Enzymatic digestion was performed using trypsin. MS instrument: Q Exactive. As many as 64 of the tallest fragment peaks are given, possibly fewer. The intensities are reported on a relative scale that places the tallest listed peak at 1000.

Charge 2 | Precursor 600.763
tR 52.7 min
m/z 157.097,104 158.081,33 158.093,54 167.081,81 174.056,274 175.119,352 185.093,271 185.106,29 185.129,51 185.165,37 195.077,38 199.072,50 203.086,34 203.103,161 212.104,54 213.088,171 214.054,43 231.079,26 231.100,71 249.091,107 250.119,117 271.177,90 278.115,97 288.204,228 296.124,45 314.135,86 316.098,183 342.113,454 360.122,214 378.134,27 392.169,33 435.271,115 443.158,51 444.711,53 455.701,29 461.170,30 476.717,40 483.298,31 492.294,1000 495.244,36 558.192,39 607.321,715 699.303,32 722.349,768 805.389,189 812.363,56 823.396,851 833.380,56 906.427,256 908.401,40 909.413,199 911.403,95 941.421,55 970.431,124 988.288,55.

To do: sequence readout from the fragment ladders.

Charge 2+ and m/z 600.763 put the neutral mass of the precursor at 1199.511 Da.

Reading the y ions from the C-terminus, with water plus a proton (19.018) as the start:
y1 175.119: +156.101 = R
y2 288.204: +113.085 = L/I
y3 435.271: +147.067 = F
y4 492.294: +57.023 = G
y5 607.321: +115.027 = D
y6 722.349: +115.028 = D
y7 823.396: +101.047 = T
y8 970.431: +147.035 = M(+15.99)
The whole peptide (MH+) lies 230.09 above the last y ion, matching perhaps E + T (order unknown)

We read the b series from the N-terminus, starting from a proton (1.007):
b2 231.100: +230.093 = perhaps E + T, or M + V (order unknown)
b3 378.134: +147.034 = M(+15.99)

Together the steps give <230.093>M[Oxidation]TDDGFLR, with each open stretch written as its mass. Any L could be I.

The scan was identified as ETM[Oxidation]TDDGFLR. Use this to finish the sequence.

ET accounts for the 230.093 gap (calc. 230.090).
Whole peptide: calculated 1199.513 Da, measured 1199.511.

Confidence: firm
Annotated peaks: {"158.093": "y1-NH3", "175.119": "y1", "203.103": "a2", "213.088": "b2-H2O", "231.079": "TM[Oxidation]-H2O internal", "231.100": "b2", "249.091": "TM[Oxidation] internal", "271.177": "y2-NH3", "288.204": "y2", "314.135": "b3-CH4SO", "360.122": "b3-H2O", "378.134": "b3", "435.271": "y3", "461.170": "b4-H2O", "476.717": "y8-H2O^2", "492.294": "y4", "607.321": "y5", "722.349": "y6", "805.389": "y7-H2O", "823.396": "y7", "906.427": "y8-CH4SO", "970.431": "y8"}